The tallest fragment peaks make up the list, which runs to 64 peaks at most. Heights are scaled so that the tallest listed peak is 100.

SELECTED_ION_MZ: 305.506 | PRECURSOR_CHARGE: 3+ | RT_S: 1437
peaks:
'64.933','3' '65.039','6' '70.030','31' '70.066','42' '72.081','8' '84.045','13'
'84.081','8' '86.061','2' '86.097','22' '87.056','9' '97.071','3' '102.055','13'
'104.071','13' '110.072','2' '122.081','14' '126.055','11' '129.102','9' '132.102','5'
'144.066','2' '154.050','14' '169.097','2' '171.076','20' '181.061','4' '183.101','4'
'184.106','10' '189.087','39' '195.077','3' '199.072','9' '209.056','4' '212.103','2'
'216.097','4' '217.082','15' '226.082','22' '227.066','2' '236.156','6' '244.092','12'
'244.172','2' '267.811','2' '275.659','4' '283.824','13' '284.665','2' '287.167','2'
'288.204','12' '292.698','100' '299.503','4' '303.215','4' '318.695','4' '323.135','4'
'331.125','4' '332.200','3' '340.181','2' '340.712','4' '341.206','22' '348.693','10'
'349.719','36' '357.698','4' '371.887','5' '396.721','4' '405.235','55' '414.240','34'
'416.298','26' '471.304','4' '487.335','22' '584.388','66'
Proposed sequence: SENPAKRL
Probability correct: 0.99
Mods: none
Matched intensity: 71%
Bond coverage: 7 of 7
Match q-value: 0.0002
Order not fixed by the main ion series: none
Assignments: 70.066 (imm. P) | 84.045 (imm. E-18) | 84.081 (imm. K-17) | 86.097 (imm. L/I) | 87.056 (imm. N) | 102.055 (imm. E) | 132.102 (y_1) | 169.097 (internal PA) | 189.087 (a_2) | 199.072 (b_2-18) | 212.103 (internal NP) | 216.097 (internal EN-28) | 217.082 (b_2) | 226.082 (internal EN-18) | 244.092 (internal EN) | 244.172 (y_4^2+) | 288.204 (y_2) | 292.698 (y_5^2+) | 299.503 (precursor-18^3+) | 331.125 (b_3) | 341.206 (y_6-17^2+) | 349.719 (y_6^2+) | 405.235 (y_7-18^2+) | 414.240 (y_7^2+) | 416.298 (y_3) | 487.335 (y_4) | 584.388 (y_5)

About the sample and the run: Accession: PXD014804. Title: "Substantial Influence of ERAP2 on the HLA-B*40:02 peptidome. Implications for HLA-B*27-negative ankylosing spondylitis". The sample analysed here came from Homo sapiens. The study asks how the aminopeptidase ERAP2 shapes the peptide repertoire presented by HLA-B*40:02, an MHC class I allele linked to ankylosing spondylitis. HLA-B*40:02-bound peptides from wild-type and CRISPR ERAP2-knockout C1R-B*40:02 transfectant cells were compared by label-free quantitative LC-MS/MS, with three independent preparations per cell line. Recorded for this sample: strain: HMy2.C1R transfected with HLA-B*40:02; material: B lymphoblastoid cells; extract: HLA class I-bound peptides (W6/32 immunoaffinity, acid elution). The peptides went into the measurement without being digested by a protease. Spectra from Q Exactive, fragmentation method HCD.